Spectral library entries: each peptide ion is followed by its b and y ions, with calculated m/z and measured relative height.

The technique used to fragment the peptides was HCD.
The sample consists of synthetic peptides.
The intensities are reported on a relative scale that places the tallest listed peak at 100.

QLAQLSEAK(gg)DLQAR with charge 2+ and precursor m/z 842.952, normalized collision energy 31
-----
  175.119 = 6 "y1"
  242.150 = 22 "b2"
  246.156 = 8 "y2"
  313.187 = 35 "b3"
  374.215 = 10 "y3"
  441.246 = 10 "b4"
  458.254 = 2 "y7++"
  487.299 = 21 "y4"
  554.330 = 5 "b5"
  566.291 = 5 "y9++"
  602.326 = 21 "y5"
  622.833 = 4 "y10++"
  686.863 = 3 "y11++"
  722.381 = 9 "y12++"
  778.923 = 2 "y13++"
  844.464 = 20 "y6"
  915.501 = 34 "y7"
  1044.543 = 33 "y8"
  1131.575 = 100 "y9"
  1244.659 = 46 "y10"
  1372.718 = 24 "y11"
  1443.755 = 25 "y12"
-----

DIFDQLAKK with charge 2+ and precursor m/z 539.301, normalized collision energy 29
-----
  147.113 = 21 "y1"
  229.118 = 28 "b2"
  275.208 = 8 "y2"
  346.245 = 6 "y3"
  376.187 = 2 "b3"
  425.245 = 45 "y7++"
  459.329 = 5 "y4"
  481.787 = 8 "y8++"
  491.214 = 2 "b4"
  587.388 = 12 "y5"
  619.272 = 2 "b5"
  702.414 = 33 "y6"
  732.356 = 3 "b6"
  803.393 = 3 "b7"
  849.483 = 100 "y7"
-----

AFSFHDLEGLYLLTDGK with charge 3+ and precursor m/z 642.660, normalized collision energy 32
-----
  147.113 = 10 "y1"
  204.134 = 43 "y2"
  219.113 = 9 "b2"
  319.161 = 27 "y3"
  405.224 = 3 "y7++"
  420.209 = 60 "y4"
  533.293 = 100 "y5"
  559.269 = 3 "b10++"
  590.272 = 8 "b5"
  646.377 = 80 "y6"
  705.299 = 15 "b6"
  737.383 = 10 "y13++"
  809.440 = 61 "y7"
  818.383 = 22 "b7"
  854.433 = 9 "y15++"
  922.524 = 3 "y8"
  947.426 = 17 "b8"
  979.546 = 17 "y9"
  1004.447 = 73 "b9"
  1108.589 = 3 "y10"
  1117.531 = 50 "b10"
  1221.672 = 3 "y11"
  1280.595 = 19 "b11"
  1336.699 = 4 "y12"
-----

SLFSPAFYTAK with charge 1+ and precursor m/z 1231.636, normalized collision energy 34
-----
  147.113 = 7 "y1"
  201.123 = 22 "b2"
  218.150 = 17 "y2"
  319.198 = 37 "y3"
  348.192 = 24 "b3"
  435.224 = 20 "b4"
  482.261 = 57 "y4"
  532.277 = 8 "b5"
  603.314 = 20 "b6"
  629.329 = 52 "y5"
  700.366 = 8 "y6"
  750.382 = 14 "b7"
  797.419 = 100 "y7"
  884.451 = 28 "y8"
  913.445 = 9 "b8"
  1031.520 = 14 "y9"
-----